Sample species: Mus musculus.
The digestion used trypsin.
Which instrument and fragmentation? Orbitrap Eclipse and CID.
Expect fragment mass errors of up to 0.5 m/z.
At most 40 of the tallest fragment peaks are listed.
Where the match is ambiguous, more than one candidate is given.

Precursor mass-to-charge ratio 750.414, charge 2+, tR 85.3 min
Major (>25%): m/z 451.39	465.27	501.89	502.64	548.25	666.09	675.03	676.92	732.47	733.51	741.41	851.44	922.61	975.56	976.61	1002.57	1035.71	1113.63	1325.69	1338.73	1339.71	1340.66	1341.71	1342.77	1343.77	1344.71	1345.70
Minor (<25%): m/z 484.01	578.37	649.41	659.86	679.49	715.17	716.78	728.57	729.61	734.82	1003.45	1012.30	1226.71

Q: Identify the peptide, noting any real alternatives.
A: (+304.21)-C(+57.02)LASFTELVR [99%]

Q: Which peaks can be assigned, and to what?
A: 465.27: b1; 578.37: b2; 649.41: b3; 741.41: precursor-H2O 2+; 851.44: y7; 922.61: y8; 1035.71: y9; 1113.63: b7; 1226.71: b8; 1325.69: b9

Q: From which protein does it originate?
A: Glycine N-methyltransferase (Gnmt, Q9QXF8), residues 247 to 256.

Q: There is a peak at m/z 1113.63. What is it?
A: The peak at m/z 1113.63 comes from b7, that is, the first 7 residues (CLASFTE), charge 1+.

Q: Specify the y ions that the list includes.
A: y7, y8 and y9.

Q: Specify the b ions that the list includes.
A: b1, b2, b3, b7, b8 and b9.